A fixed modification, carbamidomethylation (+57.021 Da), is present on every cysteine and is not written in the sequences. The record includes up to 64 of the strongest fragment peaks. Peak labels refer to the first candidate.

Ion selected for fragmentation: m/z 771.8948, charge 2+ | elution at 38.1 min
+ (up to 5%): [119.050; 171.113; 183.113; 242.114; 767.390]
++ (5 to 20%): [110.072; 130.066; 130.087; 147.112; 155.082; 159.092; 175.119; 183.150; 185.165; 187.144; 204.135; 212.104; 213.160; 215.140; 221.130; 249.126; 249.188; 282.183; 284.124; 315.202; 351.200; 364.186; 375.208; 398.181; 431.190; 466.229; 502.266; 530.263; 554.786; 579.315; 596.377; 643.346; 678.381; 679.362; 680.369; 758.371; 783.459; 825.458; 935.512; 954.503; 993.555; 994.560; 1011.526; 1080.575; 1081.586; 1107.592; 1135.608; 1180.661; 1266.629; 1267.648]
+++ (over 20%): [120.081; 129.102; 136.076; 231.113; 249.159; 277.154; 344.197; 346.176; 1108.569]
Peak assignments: y1 +K (147.11); y2 +G (204.14); y3 +F (351.20); y4 +N(deam) (466.23); y5 +I (579.32); y6 +V (678.38); y7 +F (825.46); y8 +E (954.50); y9 +G (1011.53); y10 +P (1108.57); y10²⁺ (554.79); y12 +SA (1266.63); b2 +YI (277.15); b3 +S (364.19); y1-H2O (129.10); y1-NH3 (130.09); b3-H2O (346.18); a2 (249.16); internal PG (155.08); internal VI-CO (185.17); internal VI (213.16); internal PGE (284.12); internal PGEF (431.19); internal PGEFV (530.26); internal PGEFVI (643.35); imm(F) (120.08); imm(Y) (136.08)
Assignment: YISAPGEFVIN(deam)FGK
Conf.: 99%
Runners-up: none found
Calculated mass: 1541.7766 Da
Error: -1.0 ppm
Intensity explained: 62%
Bonds covered: 12 of 13
Organism: Trichuris suis
Neutral mass: 1541.775 Da

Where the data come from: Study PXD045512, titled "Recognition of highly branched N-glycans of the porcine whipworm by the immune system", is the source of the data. Sample source (organism): Trichuris suis. Protease: trypsin. The instrument in this experiment was Q Exactive.